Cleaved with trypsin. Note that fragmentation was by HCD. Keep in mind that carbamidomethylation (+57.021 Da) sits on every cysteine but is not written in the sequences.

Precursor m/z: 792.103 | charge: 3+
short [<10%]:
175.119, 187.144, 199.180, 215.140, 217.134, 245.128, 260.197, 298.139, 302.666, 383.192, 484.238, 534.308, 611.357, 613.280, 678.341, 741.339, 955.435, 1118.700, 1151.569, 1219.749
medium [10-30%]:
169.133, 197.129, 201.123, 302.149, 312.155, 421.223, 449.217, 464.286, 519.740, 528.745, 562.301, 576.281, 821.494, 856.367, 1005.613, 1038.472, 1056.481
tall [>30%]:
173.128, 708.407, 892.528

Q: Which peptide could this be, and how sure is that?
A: SLPVDATEQDVTLLAIPFGFLK (0.99)

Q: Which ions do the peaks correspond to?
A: int(PV-CO) = 169.133 | a2 = 173.128 | int(TL-CO) = 187.144 | int(PV) = 197.129 | b2 = 201.123 | int(TL) = 215.140 | int(PF-CO) = 217.134 | int(PF) = 245.128 | y2 = 260.197 | int(PFG) = 302.149 | int(PVD) = 312.155 | int(PVDA) = 383.192 | int(PFGF) = 449.217 | y4 = 464.286 | int(PVDAT) = 484.238 | int(PFGFL) = 562.301 | y5 = 611.357 | int(PVDATE) = 613.280 | y6 = 708.407 | y7 = 821.494 | y8 = 892.528 | y9 = 1005.613 | b10-H2O = 1038.472 | b10 = 1056.481 | y10 = 1118.700 | y11 = 1219.749

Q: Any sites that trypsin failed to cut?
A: The peptide contains none.

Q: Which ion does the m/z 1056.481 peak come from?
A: You are looking at b10 at m/z 1056.481, which corresponds to the first 10 residues (SLPVDATEQD), charge 1+.